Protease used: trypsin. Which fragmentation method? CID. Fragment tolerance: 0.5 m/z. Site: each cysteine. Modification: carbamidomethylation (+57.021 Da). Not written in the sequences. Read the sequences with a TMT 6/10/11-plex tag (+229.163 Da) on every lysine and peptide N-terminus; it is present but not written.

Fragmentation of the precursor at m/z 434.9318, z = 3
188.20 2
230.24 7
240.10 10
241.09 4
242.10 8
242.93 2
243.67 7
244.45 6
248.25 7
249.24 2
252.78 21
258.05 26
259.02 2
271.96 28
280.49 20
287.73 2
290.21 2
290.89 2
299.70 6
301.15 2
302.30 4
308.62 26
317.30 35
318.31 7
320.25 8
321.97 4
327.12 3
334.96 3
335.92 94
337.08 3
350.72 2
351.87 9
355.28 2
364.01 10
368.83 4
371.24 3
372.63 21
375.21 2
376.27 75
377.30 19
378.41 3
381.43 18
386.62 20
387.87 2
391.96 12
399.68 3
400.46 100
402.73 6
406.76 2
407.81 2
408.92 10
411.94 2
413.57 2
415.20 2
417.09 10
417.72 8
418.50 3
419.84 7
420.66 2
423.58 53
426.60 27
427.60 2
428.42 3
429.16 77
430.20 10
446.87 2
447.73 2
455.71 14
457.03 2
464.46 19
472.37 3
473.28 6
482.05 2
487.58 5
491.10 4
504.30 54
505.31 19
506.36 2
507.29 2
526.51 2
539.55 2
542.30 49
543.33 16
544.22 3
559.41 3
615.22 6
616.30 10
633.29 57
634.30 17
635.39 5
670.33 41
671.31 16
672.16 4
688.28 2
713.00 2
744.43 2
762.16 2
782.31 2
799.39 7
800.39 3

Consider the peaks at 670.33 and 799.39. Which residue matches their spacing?
The gap equals 129.06 and corresponds to glutamate (E), which has a residue mass of 129.04.

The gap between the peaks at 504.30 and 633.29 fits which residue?
Delta = 128.99; match: glutamate (E) (residue mass 129.04).

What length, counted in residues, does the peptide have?
A total of 7 residues.

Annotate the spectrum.
376.27  y1
504.30  y2
252.78  y2++
633.29  y3
317.30  y3++
381.43  y4++
542.30  b3
670.33  b4
335.92  b4++
799.39  b5
400.46  b5++
464.46  b6++
616.30  y3-NH3
377.30  y1 13C
505.31  y2 13C
543.33  b3 13C
634.30  y3 13C
671.31  b4 13C
800.39  b5 13C

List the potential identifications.
1. AQIQEQK (near certain, 99%)

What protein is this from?
Microtubule-actin cross-linking factor 1, isoforms 6/7 (MACF1, O94854), residues 1509 to 1515 (not unique: other genes encoding it, 1).

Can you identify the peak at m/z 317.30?
That peak, m/z 317.30, is y3++: the last 3 residues (EQK), charge 2+.

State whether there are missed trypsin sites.
Count: 0.

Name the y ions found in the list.
y1, y2, y3 and y4.